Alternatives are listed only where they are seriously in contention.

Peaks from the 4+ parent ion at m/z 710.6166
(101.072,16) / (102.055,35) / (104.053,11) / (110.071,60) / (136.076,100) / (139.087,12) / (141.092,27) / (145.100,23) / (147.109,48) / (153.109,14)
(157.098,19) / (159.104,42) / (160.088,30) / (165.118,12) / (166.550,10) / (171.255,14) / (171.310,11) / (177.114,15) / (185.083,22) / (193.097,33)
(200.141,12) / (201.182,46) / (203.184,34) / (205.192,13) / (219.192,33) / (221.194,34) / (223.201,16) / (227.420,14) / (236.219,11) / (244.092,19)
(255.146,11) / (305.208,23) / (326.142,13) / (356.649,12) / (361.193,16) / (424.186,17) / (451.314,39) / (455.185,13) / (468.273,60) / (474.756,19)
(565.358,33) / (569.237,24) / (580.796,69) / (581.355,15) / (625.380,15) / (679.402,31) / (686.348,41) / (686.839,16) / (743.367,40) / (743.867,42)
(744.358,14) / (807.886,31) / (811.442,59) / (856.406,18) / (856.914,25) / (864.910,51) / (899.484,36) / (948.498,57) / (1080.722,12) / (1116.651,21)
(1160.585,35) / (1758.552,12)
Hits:
- [iTRAQ8plex]-YLTEHPDPNNENIVGYNNK[iTRAQ8plex] [near certain, 99%]
Calculated monoisotopic mass: 2838.4398 Da
Precursor mass error: -0.9 ppm
Measured neutral mass: 2838.437 Da
Peak assignments: 136.076 = immonium Y, 580.796 = b7 2+, 468.273 = b1, 110.071 = immonium H, 811.442 = b4, 948.498 = b5, 864.910 = b12 2+, 743.867 = b10 2+ isotope, 686.348 = b9 2+, 743.367 = b10 2+, 451.314 = y1, 899.484 = y5, 102.055 = immonium E, 1160.585 = b7, 565.358 = y2, 807.886 = b11 2+, 679.402 = y3, 474.756 = b5 2+, 157.098 = internal VG, 244.092 = internal NE, 581.355 = b2, 326.142 = internal PNN, 455.185 = internal PNNE

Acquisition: In terms of species, the sample is from Capra hircus. Sample details: strain: Anhui white goat; material: ovary; itraq mix: prepubertal and pubertal ovaries. Peptides were generated by digestion with trypsin. Instrument: Q Exactive HF.